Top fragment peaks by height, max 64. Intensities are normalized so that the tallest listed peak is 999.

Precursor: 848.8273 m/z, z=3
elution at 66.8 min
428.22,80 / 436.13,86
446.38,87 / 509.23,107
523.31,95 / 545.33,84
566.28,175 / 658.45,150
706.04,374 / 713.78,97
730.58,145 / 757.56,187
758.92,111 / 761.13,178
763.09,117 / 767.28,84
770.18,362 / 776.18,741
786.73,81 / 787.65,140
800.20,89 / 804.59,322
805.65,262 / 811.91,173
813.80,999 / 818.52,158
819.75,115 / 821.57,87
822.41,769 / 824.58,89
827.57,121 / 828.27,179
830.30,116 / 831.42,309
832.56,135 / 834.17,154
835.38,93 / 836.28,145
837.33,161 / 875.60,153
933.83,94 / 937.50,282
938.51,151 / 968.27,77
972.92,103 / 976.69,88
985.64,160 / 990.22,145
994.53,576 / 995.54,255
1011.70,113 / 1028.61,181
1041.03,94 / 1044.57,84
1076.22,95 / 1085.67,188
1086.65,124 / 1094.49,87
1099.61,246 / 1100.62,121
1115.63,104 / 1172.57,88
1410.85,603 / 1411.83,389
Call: [Carbamidomethyl]-RPIPISTTAPPIQSPLPVIPHQK
Match probability: 30%
Close rivals: RPIPISTTAPPIQSPLPVIPH[Carbamidomethyl]QK (5%)
Too few site-determining ions to place the modification firmly.
Assigned peaks (top candidate): b7 (822.41), y14^2+ (776.18), b9 (994.53), b7-18 (804.59), b9 iso1 (995.54), y9 (1028.61), y15^2+ (811.91), y7 (818.52), b14^2+ (758.92), y4 (509.23), y10 (1115.63)

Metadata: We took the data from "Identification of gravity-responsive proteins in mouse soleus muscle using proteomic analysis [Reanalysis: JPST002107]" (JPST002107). The sample was prepared from Mus musculus. Experimental condition: strain: C57BL/6J; material: soleus muscle; treatment: hypergravity. The protease used was trypsin. Instrument for these spectra: LTQ Orbitrap Elite. Fragment tolerance: 0.5 m/z.